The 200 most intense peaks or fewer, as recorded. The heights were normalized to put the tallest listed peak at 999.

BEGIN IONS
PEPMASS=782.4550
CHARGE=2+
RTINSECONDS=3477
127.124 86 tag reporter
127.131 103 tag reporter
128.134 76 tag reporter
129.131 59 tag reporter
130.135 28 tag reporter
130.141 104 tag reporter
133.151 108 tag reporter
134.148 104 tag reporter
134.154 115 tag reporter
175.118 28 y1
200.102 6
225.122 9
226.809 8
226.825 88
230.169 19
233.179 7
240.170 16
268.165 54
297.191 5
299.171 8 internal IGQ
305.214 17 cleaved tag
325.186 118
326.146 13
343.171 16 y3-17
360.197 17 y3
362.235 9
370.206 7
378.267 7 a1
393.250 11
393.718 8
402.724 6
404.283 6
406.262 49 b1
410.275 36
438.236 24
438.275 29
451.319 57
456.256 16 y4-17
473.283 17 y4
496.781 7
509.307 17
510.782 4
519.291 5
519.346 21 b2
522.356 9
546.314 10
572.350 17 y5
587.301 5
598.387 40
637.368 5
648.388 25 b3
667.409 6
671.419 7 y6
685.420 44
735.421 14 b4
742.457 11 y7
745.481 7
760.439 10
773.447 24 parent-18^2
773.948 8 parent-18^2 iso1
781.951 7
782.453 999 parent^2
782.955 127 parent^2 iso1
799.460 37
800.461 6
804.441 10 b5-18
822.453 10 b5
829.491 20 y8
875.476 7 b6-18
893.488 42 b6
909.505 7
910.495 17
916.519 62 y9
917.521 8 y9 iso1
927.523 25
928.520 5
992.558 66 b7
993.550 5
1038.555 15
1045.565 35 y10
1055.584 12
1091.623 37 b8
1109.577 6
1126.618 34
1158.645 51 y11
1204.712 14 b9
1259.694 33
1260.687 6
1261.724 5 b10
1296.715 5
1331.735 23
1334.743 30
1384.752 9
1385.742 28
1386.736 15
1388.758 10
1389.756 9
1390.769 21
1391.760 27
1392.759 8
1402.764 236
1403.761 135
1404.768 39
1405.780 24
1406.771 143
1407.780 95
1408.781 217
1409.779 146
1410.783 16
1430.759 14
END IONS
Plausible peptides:
#1 [TMTpro]-TLESSAVVIGQR - 99%
Formula: C61[13C]7H119N17[15N]2O22
Theoretical neutral mass: 1562.8953 Da
Precursor mass error: +0.1 ppm
Explained intensity: 54%
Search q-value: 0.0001
Neutral mass: 1562.895 Da

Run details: Peptides were produced with trypsin as the protease. Measurements were performed with Orbitrap Fusion Lumos as the instrument.